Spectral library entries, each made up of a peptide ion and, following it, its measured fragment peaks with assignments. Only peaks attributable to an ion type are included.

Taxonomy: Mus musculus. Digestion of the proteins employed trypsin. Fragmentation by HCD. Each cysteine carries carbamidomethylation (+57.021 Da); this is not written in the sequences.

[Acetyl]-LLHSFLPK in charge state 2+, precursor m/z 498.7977
m/z 70.066 intensité 36 <P immonium>
m/z 84.081 intensité 48 <K-NH3 immonium>
m/z 86.097 intensité 85 <L/I immonium>
m/z 110.071 intensité 38 <H immonium>
m/z 120.081 intensité 36 <F immonium>
m/z 128.107 intensité 100 <a1>
m/z 129.102 intensité 38 <y1-H2O>
m/z 130.086 intensité 19 <y1-NH3>
m/z 147.113 intensité 35 <y1>
m/z 156.101 intensité 5 <b1>
m/z 226.154 intensité 18 <y2-H2O>
m/z 227.138 intensité 13 <y2-NH3>
m/z 241.191 intensité 32 <a2>
m/z 244.166 intensité 67 <y2>
m/z 251.175 intensité 20 <b2-H2O>
m/z 355.701 intensité 6 <y6-H2O++>
m/z 357.250 intensité 5 <y3>
m/z 364.708 intensité 32 <y6++>
m/z 372.165 intensité 13 <internal HSF>
m/z 406.247 intensité 11 <b3>
m/z 421.252 intensité 10 <y7++>
m/z 485.247 intensité 24 <internal LHSF>
m/z 493.275 intensité 5 <b4>
m/z 591.349 intensité 16 <y5>
m/z 622.333 intensité 11 <b5-H2O>
m/z 640.339 intensité 8 <b5>
m/z 728.408 intensité 33 <y6>
m/z 753.426 intensité 6 <b6>
Confidence: 85%